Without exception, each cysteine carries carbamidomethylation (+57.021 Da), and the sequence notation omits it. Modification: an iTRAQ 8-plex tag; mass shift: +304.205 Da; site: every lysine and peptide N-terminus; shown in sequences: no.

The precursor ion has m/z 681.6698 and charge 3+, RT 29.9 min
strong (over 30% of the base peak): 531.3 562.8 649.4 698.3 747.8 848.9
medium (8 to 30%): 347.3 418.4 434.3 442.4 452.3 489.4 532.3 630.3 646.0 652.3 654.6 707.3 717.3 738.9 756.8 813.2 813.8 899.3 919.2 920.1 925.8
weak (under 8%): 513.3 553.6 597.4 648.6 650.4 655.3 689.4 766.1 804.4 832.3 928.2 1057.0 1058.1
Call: M[+15.9949]AENTQESDSVIATAR, 99%
Elemental formula: C75[13C]7H139N24[15N]O33S; Error: -0.8 ppm; Matched intensity: 69%; Neutral mass: 2041.988 Da
Annotation:
347.3 → y3
418.4 → y4
434.3 → b5(2+)
452.3 → b1
513.3 → y5-H2O
531.3 → y5
532.3 → y5 M+1
562.8 → b7(2+)
597.4 → b8-H2O(2+)
630.3 → y6
652.3 → b3
698.3 → b10-H2O(2+)
707.3 → b10(2+)
717.3 → y7
747.8 → b11-H2O(2+)
756.8 → b11(2+)
804.4 → b12-H2O(2+)
813.8 → b12(2+)
832.3 → y8
848.9 → b13(2+)
899.3 → b14(2+)

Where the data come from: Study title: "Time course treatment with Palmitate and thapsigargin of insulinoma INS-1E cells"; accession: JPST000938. Species: Rattus rattus. Conditions of this sample: material: INS-1E insulinoma cells; strain: INS-1E. The proteins were cleaved with trypsin. How were the spectra acquired? On LTQ Orbitrap Velos, using CID. The fragment scans are low resolution (about ±0.5 m/z).